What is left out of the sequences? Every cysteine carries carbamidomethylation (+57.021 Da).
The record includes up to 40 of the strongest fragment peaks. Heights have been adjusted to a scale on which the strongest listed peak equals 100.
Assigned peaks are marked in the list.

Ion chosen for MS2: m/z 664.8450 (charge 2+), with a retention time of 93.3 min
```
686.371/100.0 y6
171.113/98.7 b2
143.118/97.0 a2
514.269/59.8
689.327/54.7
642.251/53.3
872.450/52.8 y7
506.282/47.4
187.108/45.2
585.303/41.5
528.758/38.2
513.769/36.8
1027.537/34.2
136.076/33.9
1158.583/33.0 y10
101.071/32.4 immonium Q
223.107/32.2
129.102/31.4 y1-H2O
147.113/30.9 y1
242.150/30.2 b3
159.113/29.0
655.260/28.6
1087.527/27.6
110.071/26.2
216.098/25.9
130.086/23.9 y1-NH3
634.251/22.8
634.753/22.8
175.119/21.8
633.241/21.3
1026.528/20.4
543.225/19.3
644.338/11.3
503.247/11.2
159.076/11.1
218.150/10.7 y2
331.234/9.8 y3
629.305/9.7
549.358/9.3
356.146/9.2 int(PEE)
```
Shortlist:
* AVASQWPEELAK, probability 99%
Mods: none; Formula: C60H93N15O19; Bonds covered: 7 of 11; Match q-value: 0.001; Precursor neutral mass: 1327.675 Da

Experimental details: Species of origin: Macaca mulatta. Experimental condition: material: cerebrospinal fluid. Digestion enzyme: trypsin. Spectra were recorded on Q Exactive using HCD fragmentation.